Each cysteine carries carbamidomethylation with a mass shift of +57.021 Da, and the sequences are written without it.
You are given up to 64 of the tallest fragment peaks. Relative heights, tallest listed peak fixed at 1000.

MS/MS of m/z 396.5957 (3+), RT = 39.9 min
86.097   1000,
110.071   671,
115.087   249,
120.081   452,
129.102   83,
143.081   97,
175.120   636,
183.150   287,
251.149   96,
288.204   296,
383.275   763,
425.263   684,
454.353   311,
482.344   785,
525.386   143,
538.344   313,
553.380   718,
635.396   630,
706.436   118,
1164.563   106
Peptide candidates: {"RLLVAPLHLR": "secure"}
Mods: none
Formula: C55H98N18O11
Calculated monoisotopic mass: 1186.7662 Da
Error: -0.8 ppm
Share of listed intensity explained: 81%
Cleavages seen: 7 of 9
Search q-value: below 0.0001
Neutral mass: 1186.765 Da
Residues whose order the peaks leave open: R1-L3
Annotation: 86.097 immonium L/I; 110.071 immonium H; 175.120 y1; 251.149 int(LH); 288.204 y2; 383.275 b3; 425.263 y3; 482.344 b4; 525.386 a5; 538.344 y4; 553.380 b5; 635.396 y5; 706.436 y6

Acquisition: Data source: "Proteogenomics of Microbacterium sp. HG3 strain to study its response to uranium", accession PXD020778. Taxonomy: Microbacterium sp. The sample: strain: HG3. The sample was digested using trypsin. The mass spectrometer was Q Exactive HF.